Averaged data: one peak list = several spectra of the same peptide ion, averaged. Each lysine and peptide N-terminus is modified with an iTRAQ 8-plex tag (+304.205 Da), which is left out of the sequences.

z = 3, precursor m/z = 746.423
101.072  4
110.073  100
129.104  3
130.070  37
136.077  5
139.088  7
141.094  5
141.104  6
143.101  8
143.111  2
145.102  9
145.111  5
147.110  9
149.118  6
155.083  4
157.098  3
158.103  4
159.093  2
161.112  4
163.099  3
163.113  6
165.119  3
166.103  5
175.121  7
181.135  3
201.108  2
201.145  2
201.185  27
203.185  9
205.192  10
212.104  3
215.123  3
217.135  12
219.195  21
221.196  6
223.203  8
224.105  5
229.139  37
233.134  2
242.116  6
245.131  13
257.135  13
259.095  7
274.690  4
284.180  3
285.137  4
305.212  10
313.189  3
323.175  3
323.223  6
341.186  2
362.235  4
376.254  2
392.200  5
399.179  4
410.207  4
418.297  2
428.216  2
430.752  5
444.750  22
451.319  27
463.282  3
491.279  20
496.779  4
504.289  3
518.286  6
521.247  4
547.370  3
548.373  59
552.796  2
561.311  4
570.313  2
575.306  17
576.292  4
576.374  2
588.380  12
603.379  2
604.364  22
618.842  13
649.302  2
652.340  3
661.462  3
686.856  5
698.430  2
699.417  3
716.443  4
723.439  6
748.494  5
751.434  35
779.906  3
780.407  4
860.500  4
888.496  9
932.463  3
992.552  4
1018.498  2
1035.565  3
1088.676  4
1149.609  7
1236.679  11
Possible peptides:
#1 GEIFHFNPGSVSIPK	0.99
Modified residues: only the fixed ones
Formula: C90[13C]14H161N25[15N]2O27
Monoisotopic mass: 2236.2466 Da
Share of listed intensity explained: 49%
Bonds covered: 12 of 14
Organism: Escherichia coli
Residues the ladder does not order: P8-G9, S10-V11
Ion assignments: imm. H 110.07, internal PG 155.08, internal NP 212.10, internal PGS-H2O 224.11, internal PGS 242.12, y2++ 274.69, internal FH 285.14, cleaved tag 305.21, internal PGSV 341.19, b1 362.24, internal HFN 399.18, internal PGSVS 428.22, b5++ 444.75, y1 451.32, a2 463.28, b2 491.28, b6++ 518.29, y2 548.37, b7++ 575.31, a3 576.37, b3 604.36, b9++ 652.34, y3 661.46, b10-H2O++ 686.86, a4 723.44, y4 748.49, b4 751.43, b12-H2O++ 779.91, b12-NH3++ 780.41, a5 860.50, b5 888.50, b6 1035.57, y8 1088.68, b7 1149.61

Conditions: The biological material was derived from Escherichia coli. Ion dissociation was performed by HCD.